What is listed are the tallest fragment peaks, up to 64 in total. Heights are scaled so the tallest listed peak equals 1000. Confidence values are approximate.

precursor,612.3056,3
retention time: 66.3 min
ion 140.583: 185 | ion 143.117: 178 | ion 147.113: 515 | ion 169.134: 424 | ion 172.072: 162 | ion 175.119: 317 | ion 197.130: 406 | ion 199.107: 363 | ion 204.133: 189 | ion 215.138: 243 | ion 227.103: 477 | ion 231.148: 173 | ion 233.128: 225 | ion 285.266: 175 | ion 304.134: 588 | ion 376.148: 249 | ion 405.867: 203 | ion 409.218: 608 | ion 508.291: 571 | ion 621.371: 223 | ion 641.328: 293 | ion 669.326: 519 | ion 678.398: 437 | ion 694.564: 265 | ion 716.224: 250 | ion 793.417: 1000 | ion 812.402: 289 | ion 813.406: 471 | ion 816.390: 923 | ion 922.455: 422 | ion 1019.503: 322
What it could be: {"KYDYVFPEN[Deamidated]GLVAYR": "very strong, 99%"}
Bonds covered: 9 of 14 | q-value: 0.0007
Assignments: y1+ 175.119, internal PE-CO 199.107, internal PE 227.103, y3+ 409.218, y4+ 508.291, y5+ 621.371, a5+ 641.328, b5+ 669.326, y6+ 678.398, y7+ 793.417, b6+ 816.390, y8+ 922.455, y9+ 1019.503

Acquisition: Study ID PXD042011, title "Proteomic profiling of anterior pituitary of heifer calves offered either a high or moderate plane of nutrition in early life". The sample under study is from Bos taurus. Proteins were digested with trypsin. Instrument used: Q Exactive HF. Fragmentation used: HCD.